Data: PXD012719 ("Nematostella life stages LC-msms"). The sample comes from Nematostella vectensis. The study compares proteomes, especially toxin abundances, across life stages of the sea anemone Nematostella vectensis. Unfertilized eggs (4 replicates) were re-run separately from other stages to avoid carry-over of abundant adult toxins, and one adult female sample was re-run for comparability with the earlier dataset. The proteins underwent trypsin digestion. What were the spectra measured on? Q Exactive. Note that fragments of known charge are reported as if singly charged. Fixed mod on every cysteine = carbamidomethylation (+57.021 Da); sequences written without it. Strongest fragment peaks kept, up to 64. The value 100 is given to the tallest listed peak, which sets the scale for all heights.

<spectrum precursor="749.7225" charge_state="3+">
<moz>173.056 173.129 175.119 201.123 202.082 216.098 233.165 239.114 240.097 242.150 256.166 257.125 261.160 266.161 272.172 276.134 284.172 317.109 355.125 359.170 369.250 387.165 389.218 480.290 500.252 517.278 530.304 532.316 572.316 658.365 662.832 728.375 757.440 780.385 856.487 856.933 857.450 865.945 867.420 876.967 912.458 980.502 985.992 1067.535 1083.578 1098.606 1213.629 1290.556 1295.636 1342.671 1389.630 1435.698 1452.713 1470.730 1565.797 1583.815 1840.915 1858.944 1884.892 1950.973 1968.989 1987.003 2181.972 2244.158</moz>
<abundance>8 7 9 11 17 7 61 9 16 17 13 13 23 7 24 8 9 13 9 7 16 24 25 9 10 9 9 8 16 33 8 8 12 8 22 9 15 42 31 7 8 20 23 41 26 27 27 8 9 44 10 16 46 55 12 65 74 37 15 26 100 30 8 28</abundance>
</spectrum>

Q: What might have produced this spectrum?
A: FLQQFLQEDIEGYRPVHK
Match probability: 99%
Other contenders: none found

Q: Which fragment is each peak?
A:
233.165	a2
242.150	internal LQ
257.125	internal QQ
261.160	b2
266.161	y2-H2O
276.134	internal QF
284.172	y2
389.218	b3
480.290	y4
500.252	b4-NH3
517.278	b4
662.832	y11-H2O++
856.933	y14-H2O++
865.945	y14++
1098.606	y9
1213.629	y10
1342.671	y11
1452.713	y12-H2O
1470.730	y12
1565.797	y13-H2O
1583.815	y13
1858.944	y15
1968.989	y16-H2O
1987.003	y16

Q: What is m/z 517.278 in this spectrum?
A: m/z 517.278 corresponds to b4, i.e. the first 4 residues (FLQQ), charge 1+.